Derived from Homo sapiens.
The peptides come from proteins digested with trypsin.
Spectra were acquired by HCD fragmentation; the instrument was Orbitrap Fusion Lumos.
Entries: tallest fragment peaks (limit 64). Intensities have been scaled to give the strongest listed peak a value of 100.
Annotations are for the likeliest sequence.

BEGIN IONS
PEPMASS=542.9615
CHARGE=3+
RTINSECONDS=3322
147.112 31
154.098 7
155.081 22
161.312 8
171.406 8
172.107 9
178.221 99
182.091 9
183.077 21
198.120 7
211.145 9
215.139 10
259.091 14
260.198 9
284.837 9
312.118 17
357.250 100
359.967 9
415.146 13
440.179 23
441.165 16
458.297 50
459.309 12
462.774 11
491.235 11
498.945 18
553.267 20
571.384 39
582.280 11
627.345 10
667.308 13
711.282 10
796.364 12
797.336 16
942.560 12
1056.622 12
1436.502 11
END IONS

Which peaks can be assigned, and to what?
  147.112 y1 +K
  260.198 y2 +L
  357.250 y3 +P
  458.297 y4 +T
  571.384 y5 +L
  942.560 y7 +EK[GG]
  1056.622 y8 +N
  462.774 y7-H2O++
  182.091 b2-H2O
  183.077 b2-NH3
  312.118 b3-NH3
  440.179 b4-H2O
  441.165 b4-NH3
  553.267 b5-H2O
  667.308 b6-H2O
  797.336 b7-NH3
  172.107 a2
  211.145 int. PL
  215.139 int. LT
  259.091 int. EE

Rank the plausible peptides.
{"QAEELNEK[GG]LTPLK": "very high, 99%"}

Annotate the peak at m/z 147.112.
The m/z 147.112 peak is y1, meaning the last residue (K), charge 1+.

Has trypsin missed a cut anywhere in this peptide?
No site was missed.

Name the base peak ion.
At m/z 357.250: y3, corresponding to the last 3 residues (PLK), charge 1+.

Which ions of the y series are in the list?
y1, y2, y3, y4, y5, y7 and y8.